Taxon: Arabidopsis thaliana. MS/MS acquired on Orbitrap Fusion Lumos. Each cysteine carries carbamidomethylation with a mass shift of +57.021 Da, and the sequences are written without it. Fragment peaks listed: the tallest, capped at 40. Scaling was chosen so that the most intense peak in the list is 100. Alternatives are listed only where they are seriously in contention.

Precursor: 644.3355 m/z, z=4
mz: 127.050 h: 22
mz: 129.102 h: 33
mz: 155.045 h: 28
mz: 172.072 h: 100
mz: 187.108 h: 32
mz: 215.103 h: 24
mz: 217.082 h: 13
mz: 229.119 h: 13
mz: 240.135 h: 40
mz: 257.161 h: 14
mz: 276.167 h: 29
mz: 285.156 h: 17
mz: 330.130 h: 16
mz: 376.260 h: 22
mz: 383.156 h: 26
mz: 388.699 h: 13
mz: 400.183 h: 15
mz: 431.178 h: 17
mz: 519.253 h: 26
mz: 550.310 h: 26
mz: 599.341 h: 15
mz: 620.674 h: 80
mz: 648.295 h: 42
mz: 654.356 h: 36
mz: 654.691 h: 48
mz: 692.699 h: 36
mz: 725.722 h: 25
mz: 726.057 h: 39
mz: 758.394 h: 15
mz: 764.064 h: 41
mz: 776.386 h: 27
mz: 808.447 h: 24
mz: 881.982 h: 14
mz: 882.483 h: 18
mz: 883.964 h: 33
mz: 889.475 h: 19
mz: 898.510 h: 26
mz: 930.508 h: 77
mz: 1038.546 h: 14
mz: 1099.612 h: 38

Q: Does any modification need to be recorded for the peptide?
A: Yes, report oxidation on M12.

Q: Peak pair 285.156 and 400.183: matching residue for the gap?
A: The gap amounts to 115.027; the matching residue is aspartate (D) at residue mass 115.027.

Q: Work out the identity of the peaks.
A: {"y2 +TR": 276.167, "y5 +GGE": 519.253, "y6 +E": 648.295, "y7 +K": 776.386, "y7++": 388.699, "y8 +I": 889.475, "y10 +PI": 1099.612, "y10++": 550.310, "y15++": 808.447, "y16++ +F": 881.982, "y17++ +P": 930.508, "y17+++": 620.674, "y18+++ +T": 654.356, "y19++ +D": 1038.546, "y19+++": 692.699, "y20+++ +V": 725.722, "y21+++ +D": 764.064, "b2 +GN": 172.072, "b3 +I": 285.156, "b4 +D": 400.183, "y17-CH4SO++": 898.510, "b2-NH3": 155.045, "b4-NH3": 383.156, "a3": 257.161, "internal DV-CO": 187.108, "internal DV": 215.103, "internal DT": 217.082, "internal ID": 229.119, "internal DVD": 330.130, "internal DVDT": 431.178, "y18+++ M+1": 654.691, "y20+++ M+1": 726.057, "y16++ M+1": 882.483}

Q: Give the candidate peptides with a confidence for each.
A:
  GNIDVDTPFGAM(ox)KLPIIKEGGETR [99%]